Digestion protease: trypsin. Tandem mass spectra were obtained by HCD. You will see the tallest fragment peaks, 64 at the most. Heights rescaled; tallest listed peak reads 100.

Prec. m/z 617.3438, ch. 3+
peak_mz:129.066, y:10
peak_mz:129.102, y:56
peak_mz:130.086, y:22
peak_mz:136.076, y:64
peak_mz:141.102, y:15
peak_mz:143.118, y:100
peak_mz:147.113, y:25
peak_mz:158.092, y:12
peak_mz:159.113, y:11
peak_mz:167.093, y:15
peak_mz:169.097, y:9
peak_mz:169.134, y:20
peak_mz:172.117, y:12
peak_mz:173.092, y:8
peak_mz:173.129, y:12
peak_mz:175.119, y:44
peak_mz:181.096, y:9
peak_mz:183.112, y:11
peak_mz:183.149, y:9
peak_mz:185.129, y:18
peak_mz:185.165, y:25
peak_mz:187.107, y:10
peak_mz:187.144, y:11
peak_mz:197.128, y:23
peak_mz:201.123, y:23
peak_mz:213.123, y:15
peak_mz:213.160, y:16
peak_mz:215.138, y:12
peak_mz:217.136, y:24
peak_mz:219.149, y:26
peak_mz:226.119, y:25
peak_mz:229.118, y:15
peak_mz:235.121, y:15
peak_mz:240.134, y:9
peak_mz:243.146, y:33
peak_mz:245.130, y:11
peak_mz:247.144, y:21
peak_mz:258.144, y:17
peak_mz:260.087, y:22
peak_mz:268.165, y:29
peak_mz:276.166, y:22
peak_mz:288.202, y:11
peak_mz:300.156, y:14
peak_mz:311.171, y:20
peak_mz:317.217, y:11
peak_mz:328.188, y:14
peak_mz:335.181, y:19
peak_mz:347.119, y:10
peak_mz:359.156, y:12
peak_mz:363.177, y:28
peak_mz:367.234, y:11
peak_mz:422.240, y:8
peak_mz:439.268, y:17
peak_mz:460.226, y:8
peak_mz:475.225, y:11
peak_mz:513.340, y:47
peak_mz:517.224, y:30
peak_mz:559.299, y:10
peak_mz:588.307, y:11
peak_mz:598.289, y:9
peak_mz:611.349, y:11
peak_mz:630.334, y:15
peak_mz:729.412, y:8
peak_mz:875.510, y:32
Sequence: (+57.02)-LSSGDVFVIPAGHPVAVK
Estimated probability: 35%
Alternatives: none
Neutral mass: 1849.010 Da
Peak assignments:
147.113 → y1
317.217 → y3
159.113 → y3(2+)
513.340 → y5
875.510 → y9
258.144 → b2
517.224 → b5
129.102 → y1-H2O
130.086 → y1-NH3
240.134 → b2-H2O
598.289 → b6-H2O
143.118 → a1
226.119 → PAG internal
260.087 → SGD internal
268.165 → PVA internal
347.119 → SSGD internal
359.156 → SGDV internal
363.177 → PAGH internal
367.234 → PVAV internal
559.299 → PAGHPV internal